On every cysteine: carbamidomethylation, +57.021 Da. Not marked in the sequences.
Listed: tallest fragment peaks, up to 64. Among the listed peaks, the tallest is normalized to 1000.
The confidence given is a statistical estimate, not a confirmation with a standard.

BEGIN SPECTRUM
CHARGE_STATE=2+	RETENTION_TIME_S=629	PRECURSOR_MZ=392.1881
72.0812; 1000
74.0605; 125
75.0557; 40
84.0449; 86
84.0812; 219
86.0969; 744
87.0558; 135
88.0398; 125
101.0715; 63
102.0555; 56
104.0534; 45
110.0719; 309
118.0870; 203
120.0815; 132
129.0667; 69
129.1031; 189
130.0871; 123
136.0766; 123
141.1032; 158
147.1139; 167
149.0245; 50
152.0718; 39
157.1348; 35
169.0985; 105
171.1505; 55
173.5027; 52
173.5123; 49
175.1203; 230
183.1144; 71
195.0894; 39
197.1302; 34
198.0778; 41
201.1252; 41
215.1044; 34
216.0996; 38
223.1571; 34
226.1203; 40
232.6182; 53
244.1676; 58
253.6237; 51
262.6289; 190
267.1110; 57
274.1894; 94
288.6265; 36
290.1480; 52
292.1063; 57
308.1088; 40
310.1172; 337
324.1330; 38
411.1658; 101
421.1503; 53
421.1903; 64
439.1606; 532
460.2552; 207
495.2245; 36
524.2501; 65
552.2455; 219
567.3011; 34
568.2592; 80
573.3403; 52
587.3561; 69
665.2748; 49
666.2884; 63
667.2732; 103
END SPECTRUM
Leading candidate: DGHEINV
How sure: 80%
Precursor neutral mass: 782.362 Da
Explained peaks:
| m/z | ion |
|---|---|
| 72.0812 | imm(V) |
| 84.0449 | imm(E-H2O) |
| 86.0969 | imm(L/I) |
| 87.0558 | imm(N) |
| 88.0398 | a1 |
| 102.0555 | imm(E) |
| 110.0719 | imm(H) |
| 118.0870 | y1 |
| 195.0894 | int. GH |
| 215.1044 | y2-NH3 |
| 267.1110 | int. HE |
| 292.1063 | b3-H2O |
| 310.1172 | b3 |
| 324.1330 | int. GHE |
| 411.1658 | a4 |
| 421.1503 | b4-H2O |
| 439.1606 | b4 |
| 524.2501 | a5 |
| 552.2455 | b5 |
| 666.2884 | b6 |

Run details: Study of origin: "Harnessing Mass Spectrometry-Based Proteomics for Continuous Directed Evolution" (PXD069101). Sample species: Saccharomyces cerevisiae. Experimental condition: method: nano C18 LC, Orbitrap Fusion DDA, label-free. Enzyme: trypsin. Fragmentation was done with HCD.